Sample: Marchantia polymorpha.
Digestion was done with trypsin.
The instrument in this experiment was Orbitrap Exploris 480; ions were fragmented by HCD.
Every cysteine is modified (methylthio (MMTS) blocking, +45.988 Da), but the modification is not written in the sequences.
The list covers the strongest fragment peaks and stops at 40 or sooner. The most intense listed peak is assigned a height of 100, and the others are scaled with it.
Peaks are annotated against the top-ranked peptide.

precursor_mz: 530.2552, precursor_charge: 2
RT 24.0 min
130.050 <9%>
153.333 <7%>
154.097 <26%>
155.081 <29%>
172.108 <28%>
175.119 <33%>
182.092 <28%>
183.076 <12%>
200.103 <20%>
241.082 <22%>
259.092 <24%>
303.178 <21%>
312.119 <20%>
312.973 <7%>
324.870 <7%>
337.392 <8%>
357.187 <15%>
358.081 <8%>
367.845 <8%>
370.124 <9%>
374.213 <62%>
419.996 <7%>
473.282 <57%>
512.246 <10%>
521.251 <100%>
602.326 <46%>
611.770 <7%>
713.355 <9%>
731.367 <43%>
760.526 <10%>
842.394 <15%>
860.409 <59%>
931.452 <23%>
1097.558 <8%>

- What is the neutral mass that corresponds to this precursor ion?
  1058.496 Da, calculated as (m/z − 1.00728) × 2.

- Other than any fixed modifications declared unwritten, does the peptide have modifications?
  Nope.

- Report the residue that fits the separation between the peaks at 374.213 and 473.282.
  The gap equals 99.069 and corresponds to valine (V), which has a residue mass of 99.068.

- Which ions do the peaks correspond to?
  {"y(1)": 175.12, "y(3)": 303.18, "y(4)": 374.21, "y(5)": 473.28, "y(6)": 602.33, "y(7)": 731.37, "y(8)": 860.41, "y(9)": 931.45, "b(2)": 200.10, "y(4)-NH3": 357.19, "y(7)-H2O": 713.36, "y(8)-H2O": 842.39, "b(2)-H2O": 182.09, "b(2)-NH3": 183.08, "b(3)-NH3": 312.12, "a(2)": 172.11, "p-H2O(2+)": 521.25, "int. EE-H2O": 241.08, "int. EE": 259.09}

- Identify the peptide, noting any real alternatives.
  * QAEEEVAGAR, probability 0.99

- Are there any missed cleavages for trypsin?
  None were missed.

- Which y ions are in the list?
  y1, y3, y4, y5, y6, y7, y8 and y9.

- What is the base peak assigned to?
  The peak at m/z 521.251 is assigned to p-H2O(2+), which represents the whole peptide after loss of water.